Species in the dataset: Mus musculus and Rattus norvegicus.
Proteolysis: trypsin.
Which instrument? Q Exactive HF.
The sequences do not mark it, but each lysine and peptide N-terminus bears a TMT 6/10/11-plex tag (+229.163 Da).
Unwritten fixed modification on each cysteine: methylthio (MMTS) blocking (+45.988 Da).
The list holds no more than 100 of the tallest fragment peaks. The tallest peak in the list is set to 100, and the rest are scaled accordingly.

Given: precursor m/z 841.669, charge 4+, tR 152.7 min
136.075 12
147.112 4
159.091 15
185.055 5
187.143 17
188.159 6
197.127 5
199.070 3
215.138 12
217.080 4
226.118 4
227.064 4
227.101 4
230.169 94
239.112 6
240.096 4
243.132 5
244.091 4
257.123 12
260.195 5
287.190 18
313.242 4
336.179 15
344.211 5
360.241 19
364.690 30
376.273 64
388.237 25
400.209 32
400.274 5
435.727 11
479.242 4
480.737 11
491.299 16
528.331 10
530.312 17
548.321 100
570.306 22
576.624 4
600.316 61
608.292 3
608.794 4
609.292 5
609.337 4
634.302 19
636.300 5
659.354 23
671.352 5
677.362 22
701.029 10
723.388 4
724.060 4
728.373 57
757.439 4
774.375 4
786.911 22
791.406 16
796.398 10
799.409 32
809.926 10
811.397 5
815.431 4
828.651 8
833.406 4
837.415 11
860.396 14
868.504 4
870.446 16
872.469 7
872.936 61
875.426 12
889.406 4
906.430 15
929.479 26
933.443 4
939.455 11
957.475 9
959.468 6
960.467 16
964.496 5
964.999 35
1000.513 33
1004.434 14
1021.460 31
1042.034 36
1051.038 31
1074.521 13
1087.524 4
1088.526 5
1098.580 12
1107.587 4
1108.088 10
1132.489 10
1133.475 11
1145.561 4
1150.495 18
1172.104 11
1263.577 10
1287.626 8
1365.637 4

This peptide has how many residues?
A total of 27 residues.

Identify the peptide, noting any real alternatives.
GTPDAGAASEEKGDIAATLEDDNEGDK
Estimated probability: 99%

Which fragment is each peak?
mz,ion
187.143,TL-28 internal
197.127,TL-18 internal
199.070,SE-18 internal
215.138,TL internal
217.080,SE internal
230.169,intact tag
243.132,LE internal
244.091,NE internal
287.190,b1
360.241,a2
376.273,y1
388.237,b2
491.299,y2
530.312,y3-18
548.321,y3
600.316,b4
659.354,y4-18
671.352,b5
677.362,y4
728.373,b6
774.375,y5-17
786.911,b12^2
791.406,y5
799.409,b7
837.415,parent-17^4
870.446,b8
872.936,b14^2
889.406,y6-17
906.430,y6
929.479,b15^2
957.475,b9
960.467,y24^3
964.999,b16^2
1000.513,b17^2
1004.434,y7-17
1021.460,y7
1042.034,b18-18^2
1051.038,b18^2
1098.580,b19-18^2
1107.587,b19^2
1108.088,b19^2 iso1
1132.489,y8-18
1133.475,y8-17
1150.495,y8
1172.104,b20^2
1263.577,y9